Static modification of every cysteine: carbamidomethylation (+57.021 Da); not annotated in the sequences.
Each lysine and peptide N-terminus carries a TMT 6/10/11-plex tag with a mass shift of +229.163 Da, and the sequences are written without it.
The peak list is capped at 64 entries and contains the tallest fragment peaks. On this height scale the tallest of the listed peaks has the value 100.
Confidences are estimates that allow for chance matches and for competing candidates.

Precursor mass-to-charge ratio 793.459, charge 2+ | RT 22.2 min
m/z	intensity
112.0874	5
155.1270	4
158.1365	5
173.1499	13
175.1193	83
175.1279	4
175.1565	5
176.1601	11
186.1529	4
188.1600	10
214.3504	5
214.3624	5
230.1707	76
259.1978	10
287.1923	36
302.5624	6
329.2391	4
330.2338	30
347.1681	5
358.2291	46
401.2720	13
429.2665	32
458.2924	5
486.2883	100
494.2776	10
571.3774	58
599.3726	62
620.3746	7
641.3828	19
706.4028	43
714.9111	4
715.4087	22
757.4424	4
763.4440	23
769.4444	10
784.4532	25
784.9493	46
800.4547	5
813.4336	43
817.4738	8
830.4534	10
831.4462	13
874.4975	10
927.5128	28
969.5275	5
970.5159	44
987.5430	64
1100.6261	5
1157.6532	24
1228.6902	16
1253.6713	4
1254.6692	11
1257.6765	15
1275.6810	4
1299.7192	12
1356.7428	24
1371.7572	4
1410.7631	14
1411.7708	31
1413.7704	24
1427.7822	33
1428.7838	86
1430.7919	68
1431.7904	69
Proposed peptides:
1. GAAGLP[Oxidation]GP[Oxidation]KGDR	high, 90%
PTMs: oxidation on P6 and oxidation on P8 | Elemental formula: C62[13C]8H118N18[15N]2O21 | Bond coverage: 9 of 11 | From protein: Collagen alpha-1(I) chain (Col1a1, P11087) | Location: 723-734 | Observed mass: 1584.903 Da
Annotation: 112.0874 = imm. R-NH3, 175.1193 = y1, 230.1707 = intact tag, 259.1978 = a1, 287.1923 = b1, 330.2338 = a2, 347.1681 = y3, 358.2291 = b2, 401.2720 = a3, 429.2665 = b3, 458.2924 = a4, 486.2883 = b4, 494.2776 = y7^2+, 571.3774 = a5, 599.3726 = b5, 620.3746 = b9^2+, 641.3828 = P[Oxidation]GP[Oxidation]K internal, 706.4028 = b11^2+, 769.4444 = b7, 784.4532 = p-H2O^2+, 784.9493 = p-NH3^2+, 800.4547 = y5-NH3, 813.4336 = P[Oxidation]GP[Oxidation]KGD internal, 817.4738 = y5, 874.4975 = y6, 969.5275 = y7-H2O, 970.5159 = y7-NH3, 987.5430 = y7, 1100.6261 = y8, 1157.6532 = y9, 1228.6902 = y10, 1299.7192 = y11

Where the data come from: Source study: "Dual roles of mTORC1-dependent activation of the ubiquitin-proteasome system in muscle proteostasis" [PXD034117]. The sample was prepared from Mus musculus. The enzyme used for digestion was trypsin. Run on Q Exactive HF.